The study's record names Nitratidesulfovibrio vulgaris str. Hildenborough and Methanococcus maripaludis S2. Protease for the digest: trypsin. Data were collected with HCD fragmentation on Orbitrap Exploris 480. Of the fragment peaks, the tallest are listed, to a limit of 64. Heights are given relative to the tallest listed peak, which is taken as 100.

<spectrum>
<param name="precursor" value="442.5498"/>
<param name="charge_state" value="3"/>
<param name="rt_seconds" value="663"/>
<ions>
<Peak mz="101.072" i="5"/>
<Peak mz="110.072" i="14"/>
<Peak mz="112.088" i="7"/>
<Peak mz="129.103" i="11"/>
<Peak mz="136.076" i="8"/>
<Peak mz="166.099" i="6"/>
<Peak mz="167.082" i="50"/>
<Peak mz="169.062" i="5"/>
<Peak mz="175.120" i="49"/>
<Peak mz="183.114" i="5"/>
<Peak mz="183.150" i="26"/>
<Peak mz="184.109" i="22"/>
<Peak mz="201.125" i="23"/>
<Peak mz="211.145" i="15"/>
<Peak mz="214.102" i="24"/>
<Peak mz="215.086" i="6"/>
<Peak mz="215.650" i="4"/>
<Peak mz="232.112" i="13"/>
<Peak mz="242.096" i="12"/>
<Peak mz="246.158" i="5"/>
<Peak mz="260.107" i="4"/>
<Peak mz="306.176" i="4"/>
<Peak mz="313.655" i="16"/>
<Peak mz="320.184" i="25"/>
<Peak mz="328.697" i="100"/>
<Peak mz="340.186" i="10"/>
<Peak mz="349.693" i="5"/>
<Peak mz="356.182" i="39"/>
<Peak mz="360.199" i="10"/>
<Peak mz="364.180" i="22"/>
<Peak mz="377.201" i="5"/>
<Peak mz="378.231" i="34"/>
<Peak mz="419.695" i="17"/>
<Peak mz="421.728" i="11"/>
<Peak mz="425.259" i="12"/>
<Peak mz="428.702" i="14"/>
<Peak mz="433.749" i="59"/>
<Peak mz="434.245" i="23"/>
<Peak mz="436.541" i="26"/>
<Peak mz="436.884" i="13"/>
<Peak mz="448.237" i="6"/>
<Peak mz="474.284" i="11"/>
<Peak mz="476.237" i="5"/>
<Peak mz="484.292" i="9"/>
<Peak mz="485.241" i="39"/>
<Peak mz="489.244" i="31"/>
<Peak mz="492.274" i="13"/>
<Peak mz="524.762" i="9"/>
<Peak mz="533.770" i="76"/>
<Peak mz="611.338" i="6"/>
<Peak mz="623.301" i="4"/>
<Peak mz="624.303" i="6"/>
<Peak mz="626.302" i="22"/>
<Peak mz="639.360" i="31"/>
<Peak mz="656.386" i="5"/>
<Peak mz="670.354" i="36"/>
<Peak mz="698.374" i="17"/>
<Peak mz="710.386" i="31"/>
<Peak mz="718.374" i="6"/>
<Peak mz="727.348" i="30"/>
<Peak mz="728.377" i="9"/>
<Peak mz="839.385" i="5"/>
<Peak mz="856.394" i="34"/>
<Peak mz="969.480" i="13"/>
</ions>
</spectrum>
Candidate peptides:
- QMPLETHENAR (firm, 99%)
Modifications: none
Formula: C54H88N18O19S
Calculated monoisotopic mass: 1324.6194 Da
Precursor error: +6.2 ppm
Backbone bonds with an ion: 9 of 10
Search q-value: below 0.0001
Protein: DSBA-like thioredoxin domain protein (DVU_0034, Q72G27)
Observed mass: 1324.628 Da
Explained peaks: 175.120 = y(1); 246.158 = y(2); 360.199 = y(3); 489.244 = y(4); 626.302 = y(5); 313.655 = y(5)++; 727.348 = y(6); 364.180 = y(6)++; 856.394 = y(7); 428.702 = y(7)++; 969.480 = y(8); 485.241 = y(8)++; 533.770 = y(9)++; 356.182 = y(9)+++; 260.107 = b(2); 419.695 = y(7)-H2O++; 476.237 = y(8)-H2O++; 524.762 = y(9)-H2O++; 242.096 = b(2)-H2O; 101.072 = a(1); 232.112 = a(2); 436.541 = precursor-H2O+++; 340.186 = int PLE; 110.072 = imm H; 112.088 = imm R-NH3